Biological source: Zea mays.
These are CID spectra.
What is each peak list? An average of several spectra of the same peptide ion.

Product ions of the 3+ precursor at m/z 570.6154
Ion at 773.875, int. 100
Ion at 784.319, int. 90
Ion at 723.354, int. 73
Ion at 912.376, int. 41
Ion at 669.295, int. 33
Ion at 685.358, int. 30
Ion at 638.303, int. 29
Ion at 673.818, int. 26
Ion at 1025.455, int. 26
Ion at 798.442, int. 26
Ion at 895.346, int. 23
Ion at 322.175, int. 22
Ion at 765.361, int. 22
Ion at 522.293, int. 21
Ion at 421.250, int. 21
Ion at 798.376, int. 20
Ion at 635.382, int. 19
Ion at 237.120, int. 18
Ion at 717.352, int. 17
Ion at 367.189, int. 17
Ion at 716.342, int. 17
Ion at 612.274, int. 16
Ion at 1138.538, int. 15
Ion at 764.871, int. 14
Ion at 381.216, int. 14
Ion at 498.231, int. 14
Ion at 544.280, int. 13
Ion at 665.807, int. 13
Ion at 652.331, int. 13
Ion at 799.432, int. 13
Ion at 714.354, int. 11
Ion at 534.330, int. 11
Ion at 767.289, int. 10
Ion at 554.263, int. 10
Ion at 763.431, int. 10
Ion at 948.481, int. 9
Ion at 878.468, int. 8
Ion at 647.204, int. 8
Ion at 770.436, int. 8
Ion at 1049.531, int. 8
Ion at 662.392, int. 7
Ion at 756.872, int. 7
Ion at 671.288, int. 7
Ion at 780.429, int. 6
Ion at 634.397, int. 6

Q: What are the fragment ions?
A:
367.189  y_3 +YGK
498.231  y_4 +M
612.274  y_5 +N
669.295  y_6 +G
784.319  y_7 +N(deam)
912.376  y_8 +Q
1025.455  y_9 +L
1138.538  y_10 +L
638.303  y_11++ +H
673.818  y_12++ +A
723.354  y_13++ +V
773.875  y_14++ +T
685.358  b_6
798.442  b_7 +L
767.289  y_7-NH3
895.346  y_8-NH3
764.871  y_14-H2O++
765.361  y_14-NH3++
554.263  b_5-H2O
780.429  b_7-H2O
237.120  a_2
770.436  a_7
421.250  VAHL internal
799.432  b_7 iso1

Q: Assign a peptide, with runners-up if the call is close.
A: YTVAHLLQN(deam)GNMYGK, confident

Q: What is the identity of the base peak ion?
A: m/z: 773.875 | Ion: y_14++ | Description: the last 14 residues (TVAHLLQNGNMYGK), charge 2+

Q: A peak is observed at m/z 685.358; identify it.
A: The peak at m/z 685.358 is b_6: the first 6 residues (YTVAHL), charge 1+.

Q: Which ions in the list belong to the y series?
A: y3, y4, y5, y6, y7, y8, y9, y10, y11, y12, y13 and y14.